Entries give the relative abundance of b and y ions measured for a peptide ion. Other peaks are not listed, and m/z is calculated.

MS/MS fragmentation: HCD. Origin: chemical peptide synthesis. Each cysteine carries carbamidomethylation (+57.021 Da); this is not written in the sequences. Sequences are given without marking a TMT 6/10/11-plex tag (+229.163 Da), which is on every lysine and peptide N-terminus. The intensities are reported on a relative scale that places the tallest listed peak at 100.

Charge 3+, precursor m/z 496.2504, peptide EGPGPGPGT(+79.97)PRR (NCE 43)
175.119 : 57 (y1+)
214.640 : 40 (y3++)
331.220 : 8 (y2+)
359.213 : 23 (b1+)
382.184 : 3 (y6++)
416.234 : 47 (b2+)
428.273 : 6 (y3+)
513.287 : 9 (b3+)
570.308 : 100 (b4+)
667.361 : 2 (b5+)
724.383 : 20 (b6+)

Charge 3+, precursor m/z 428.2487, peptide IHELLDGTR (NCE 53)
175.119 : 40 (y1+)
240.660 : 9 (b2++)
276.167 : 2 (y2+)
305.182 : 2 (b3++)
333.188 : 34 (y3+)
343.254 : 100 (b1+)
448.215 : 3 (y4+)
480.313 : 17 (b2+)
561.299 : 1 (y5+)
609.356 : 2 (b3+)

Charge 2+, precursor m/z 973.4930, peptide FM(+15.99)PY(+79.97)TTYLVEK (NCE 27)
376.276 : 33 (y1+)
377.239 : 42 (b1+)
505.318 : 18 (y2+)
524.274 : 100 (b2+)
604.387 : 11 (y3+)
711.860 : 4 (y9++)
717.471 : 9 (y4+)
785.377 : 7 (y10++)
880.534 : 2 (y5+)
981.582 : 4 (y6+)
1082.630 : 2 (y7+)
1342.599 : 4 (b8+)
1422.712 : 49 (y9+)
1441.668 : 5 (b9+)
1569.747 : 7 (y10+)
1570.710 : 10 (b10+)

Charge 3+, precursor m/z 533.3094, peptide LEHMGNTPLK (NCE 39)
293.710 : 21 (y3++)
305.182 : 58 (b3++)
343.254 : 12 (b1+)
370.702 : 11 (b4++)
376.276 : 72 (y1+)
399.212 : 28 (b5++)
456.234 : 29 (b6++)
472.297 : 80 (b2+)
489.360 : 45 (y2+)
506.758 : 3 (b7++)
586.413 : 100 (y3+)
609.356 : 80 (b3+)
687.460 : 9 (y4+)
740.396 : 9 (b4+)
797.418 : 6 (b5+)
801.503 : 3 (y5+)
858.525 : 8 (y6+)
911.461 : 10 (b6+)

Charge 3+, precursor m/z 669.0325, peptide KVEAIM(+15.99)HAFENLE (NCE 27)
148.060 : 10 (y1+)
261.145 : 17 (y2+)
294.218 : 3 (b1++)
375.187 : 10 (y3+)
408.273 : 10 (b3++)
500.334 : 10 (b5++)
504.230 : 10 (y4+)
573.852 : 24 (b6++)
642.381 : 100 (b7++)
651.298 : 7 (y5+)
677.899 : 72 (b8++)
751.434 : 28 (b9++)
815.955 : 31 (b10++)
872.976 : 24 (b11++)
929.518 : 3 (b12++)

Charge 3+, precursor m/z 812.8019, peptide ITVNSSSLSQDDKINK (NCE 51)
343.254 : 100 (b1+)
376.276 : 37 (y1+)
444.302 : 93 (b2+)
480.834 : 3 (y4++)
490.319 : 33 (y2+)
543.370 : 27 (b3+)
603.403 : 15 (y3+)
657.413 : 29 (b4+)
744.445 : 13 (b5+)
831.477 : 7 (b6+)
890.496 : 6 (y12++)
918.509 : 6 (b7+)

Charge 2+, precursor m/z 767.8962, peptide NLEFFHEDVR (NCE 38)
175.119 : 29 (y1+)
274.187 : 100 (y2+)
344.213 : 22 (b1+)
389.214 : 6 (y3+)
457.297 : 10 (b2+)
509.271 : 3 (b6++)
518.257 : 2 (y4+)
573.793 : 3 (b7++)
586.340 : 28 (b3+)
631.306 : 11 (b8++)
655.316 : 4 (y5+)
733.408 : 22 (b4+)
802.384 : 3 (y6+)
880.477 : 19 (b5+)
949.453 : 5 (y7+)
1017.536 : 3 (b6+)
1078.495 : 3 (y8+)
1146.578 : 1 (b7+)
1191.579 : 2 (y9+)
1261.605 : 5 (b8+)

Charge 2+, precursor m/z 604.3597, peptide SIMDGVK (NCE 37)
317.202 : 45 (b1+)
376.276 : 53 (y1+)
430.286 : 27 (b2+)
475.344 : 7 (y2+)
532.366 : 100 (y3+)
561.327 : 19 (b3+)
647.393 : 19 (y4+)
676.354 : 72 (b4+)
733.375 : 19 (b5+)
778.433 : 24 (y5+)
832.444 : 16 (b6+)
891.517 : 11 (y6+)

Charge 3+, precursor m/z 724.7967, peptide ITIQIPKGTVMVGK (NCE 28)
343.254 : 33 (b1+)
433.297 : 17 (y2+)
626.923 : 17 (b7++)
685.445 : 17 (b4+)
687.931 : 100 (y9++)
755.492 : 17 (b10++)
798.529 : 33 (b5+)
808.502 : 17 (y11++)
915.568 : 33 (y13++)

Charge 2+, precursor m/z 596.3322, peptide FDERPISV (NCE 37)
118.086 : 4 (y1+)
205.118 : 20 (y2+)
377.239 : 14 (b1+)
389.208 : 37 (b4++)
408.217 : 1 (y7++)
415.255 : 10 (y4+)
437.735 : 3 (b5++)
492.266 : 100 (b2+)
494.277 : 12 (b6++)
537.793 : 9 (b7++)
571.356 : 12 (y5+)
621.308 : 19 (b3+)
700.399 : 66 (y6+)
777.409 : 3 (b4+)
815.426 : 6 (y7+)

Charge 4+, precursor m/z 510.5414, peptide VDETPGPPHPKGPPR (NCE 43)
175.119 : 14 (y1+)
272.172 : 3 (y2+)
329.239 : 16 (b1+)
339.877 : 5 (y7+++)
369.224 : 6 (y3+)
372.228 : 2 (y8+++)
392.256 : 6 (y5++)
404.579 : 9 (y9+++)
423.586 : 1 (y10+++)
426.246 : 8 (y4+)
440.782 : 100 (y6++)
444.266 : 74 (b2+)
455.937 : 2 (y11+++)
509.311 : 26 (y7++)
557.838 : 48 (y8++)
573.308 : 67 (b3+)
606.364 : 17 (y9++)
622.349 : 1 (b14+++)
634.875 : 19 (y10++)
674.356 : 36 (b4+)
683.401 : 11 (y11++)
771.409 : 2 (b5+)
783.504 : 2 (y5+)
828.430 : 26 (b6+)
880.557 : 22 (y6+)
1017.616 : 2 (y7+)
1114.668 : 5 (y8+)

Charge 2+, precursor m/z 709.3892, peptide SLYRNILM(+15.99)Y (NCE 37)
182.081 : 44 (y1+)
317.202 : 42 (b1+)
329.117 : 16 (y2+)
375.229 : 49 (b4++)
430.286 : 58 (b2+)
432.250 : 74 (b5++)
488.793 : 56 (b6++)
545.335 : 100 (b7++)
593.350 : 70 (b3+)
618.852 : 12 (b8++)
749.451 : 14 (b4+)
863.494 : 12 (b5+)
976.578 : 21 (b6+)
1089.662 : 19 (b7+)

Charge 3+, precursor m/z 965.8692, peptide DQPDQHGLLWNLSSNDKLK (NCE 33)
345.197 : 50 (b1+)
376.276 : 46 (y1+)
423.812 : 37 (y3++)
473.256 : 39 (b2+)
475.730 : 27 (b6++)
481.326 : 4 (y4++)
489.360 : 18 (y2+)
504.241 : 100 (b7++)
538.347 : 2 (y5++)
560.783 : 48 (b8++)
570.308 : 4 (b3+)
581.863 : 4 (y6++)
617.325 : 21 (b9++)
625.379 : 8 (y7++)
681.922 : 8 (y8++)
685.335 : 73 (b4+)
710.365 : 3 (b10++)
738.943 : 8 (y9++)
767.386 : 14 (b11++)
813.394 : 52 (b5+)
831.983 : 13 (y10++)
846.618 : 30 (y3+)
888.525 : 8 (y11++)
950.453 : 20 (b6+)
961.645 : 7 (y4+)
973.577 : 10 (y13++)
1007.474 : 16 (b7+)
1042.107 : 5 (y14++)
1075.688 : 5 (y5+)
1106.136 : 5 (y15++)
1120.558 : 16 (b8+)
1162.720 : 17 (y6+)
1204.124 : 5 (b17++)
1212.176 : 6 (y17++)
1233.642 : 12 (b9+)
1249.752 : 29 (y7+)
1260.666 : 5 (b18++)
1362.836 : 14 (y8+)
1419.722 : 4 (b10+)
1476.879 : 16 (y9+)
1533.765 : 4 (b11+)
1662.958 : 11 (y10+)